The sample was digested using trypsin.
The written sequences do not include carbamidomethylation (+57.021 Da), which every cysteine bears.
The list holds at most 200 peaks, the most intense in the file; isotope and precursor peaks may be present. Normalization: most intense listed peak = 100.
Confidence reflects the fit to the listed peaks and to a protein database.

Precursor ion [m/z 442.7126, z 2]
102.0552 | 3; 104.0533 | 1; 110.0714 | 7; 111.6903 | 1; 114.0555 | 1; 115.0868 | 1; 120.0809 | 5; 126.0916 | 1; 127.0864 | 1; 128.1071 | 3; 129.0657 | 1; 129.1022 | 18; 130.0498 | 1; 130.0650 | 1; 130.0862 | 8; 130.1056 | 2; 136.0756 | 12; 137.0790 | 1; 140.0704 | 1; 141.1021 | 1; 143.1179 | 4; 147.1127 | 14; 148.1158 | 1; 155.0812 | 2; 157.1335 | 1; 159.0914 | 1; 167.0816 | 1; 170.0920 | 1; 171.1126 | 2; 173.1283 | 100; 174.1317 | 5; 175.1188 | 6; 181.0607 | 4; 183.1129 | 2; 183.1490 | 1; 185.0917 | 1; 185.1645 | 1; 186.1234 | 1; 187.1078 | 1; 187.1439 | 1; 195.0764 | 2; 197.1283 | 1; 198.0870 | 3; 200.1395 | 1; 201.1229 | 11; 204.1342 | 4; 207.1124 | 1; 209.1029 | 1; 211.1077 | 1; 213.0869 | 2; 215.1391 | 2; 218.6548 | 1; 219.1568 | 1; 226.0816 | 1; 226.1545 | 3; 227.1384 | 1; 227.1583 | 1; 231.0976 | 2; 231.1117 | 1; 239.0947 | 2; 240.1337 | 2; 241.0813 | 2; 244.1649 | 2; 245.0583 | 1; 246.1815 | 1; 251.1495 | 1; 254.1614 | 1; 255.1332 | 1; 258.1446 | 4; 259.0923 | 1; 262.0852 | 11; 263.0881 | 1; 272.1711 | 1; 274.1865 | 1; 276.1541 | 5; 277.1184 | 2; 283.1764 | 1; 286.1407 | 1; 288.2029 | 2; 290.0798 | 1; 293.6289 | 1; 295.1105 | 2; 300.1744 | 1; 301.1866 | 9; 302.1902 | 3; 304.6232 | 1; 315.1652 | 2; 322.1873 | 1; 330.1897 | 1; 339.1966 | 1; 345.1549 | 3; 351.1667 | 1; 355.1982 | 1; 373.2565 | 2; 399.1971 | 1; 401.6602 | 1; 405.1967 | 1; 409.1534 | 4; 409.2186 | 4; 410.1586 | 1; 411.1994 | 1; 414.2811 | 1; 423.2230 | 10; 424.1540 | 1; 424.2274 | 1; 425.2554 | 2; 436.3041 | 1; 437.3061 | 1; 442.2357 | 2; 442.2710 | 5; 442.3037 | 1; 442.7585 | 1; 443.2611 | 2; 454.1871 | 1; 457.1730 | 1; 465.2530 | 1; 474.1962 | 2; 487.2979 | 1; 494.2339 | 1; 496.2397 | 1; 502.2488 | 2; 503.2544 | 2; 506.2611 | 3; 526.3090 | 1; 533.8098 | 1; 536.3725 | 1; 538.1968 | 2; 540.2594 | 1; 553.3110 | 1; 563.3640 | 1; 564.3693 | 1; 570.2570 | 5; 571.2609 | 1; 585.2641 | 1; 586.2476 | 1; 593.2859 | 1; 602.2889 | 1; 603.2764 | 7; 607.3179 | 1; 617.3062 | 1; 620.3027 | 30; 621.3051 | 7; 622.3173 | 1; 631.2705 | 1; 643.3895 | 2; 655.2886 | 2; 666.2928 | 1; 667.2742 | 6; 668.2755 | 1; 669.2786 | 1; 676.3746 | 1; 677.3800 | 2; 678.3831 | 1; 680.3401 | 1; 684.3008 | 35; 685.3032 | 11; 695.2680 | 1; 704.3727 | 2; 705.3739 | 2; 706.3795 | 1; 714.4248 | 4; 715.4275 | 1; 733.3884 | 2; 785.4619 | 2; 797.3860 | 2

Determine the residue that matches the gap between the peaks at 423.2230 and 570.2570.
The interval measures 147.0340 and matches methionine (M) with oxidation, residue mass 147.0354.

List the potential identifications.
- SLNM[Oxidation]FEK, probability 0.99

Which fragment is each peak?
imm E (102.0552); imm M (104.0533); imm F (120.0809); y1-H2O (129.1022); y1-NH3 (130.0862); y1 (147.1127); y1 M+1 (148.1158); a2 (173.1283); a2 M+1 (174.1317); b2-H2O (183.1129); b2 (201.1229); y2-H2O (258.1446); internal-NM[Oxidation] (262.0852); internal-NM[Oxidation] M+1 (263.0881); y2 (276.1541); y4-NH3(2+) (277.1184); internal-M[Oxidation]F (295.1105); b3 (315.1652); y6(2+) (399.1971); internal-NM[Oxidation]F (409.1534); internal-NM[Oxidation]F M+1 (410.1586); y3 (423.2230); internal-M[Oxidation]FE (424.1540); y3 M+1 (424.2274); y4-CH4SO (506.2611); internal-NM[Oxidation]FE (538.1968); y4 (570.2570); y4 M+1 (571.2609); y5-CH4SO (620.3027); y5-CH4SO M+1 (621.3051); y5-H2O (666.2928); y5-NH3 (667.2742); y5-NH3 M+1 (668.2755); y5 (684.3008); y5 M+1 (685.3032); y6-CH4SO (733.3884); y6 (797.3860)

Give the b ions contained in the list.
b2 and b3.

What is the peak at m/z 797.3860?
The ion at m/z 797.3860 is y6, corresponding to the last 6 residues (LNMFEK), charge 1+.

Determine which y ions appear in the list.
y1, y2, y3, y4, y5 and y6.

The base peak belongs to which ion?
It is a2 at m/z 173.1283: the first 2 residues (SL), charge 1+, minus CO.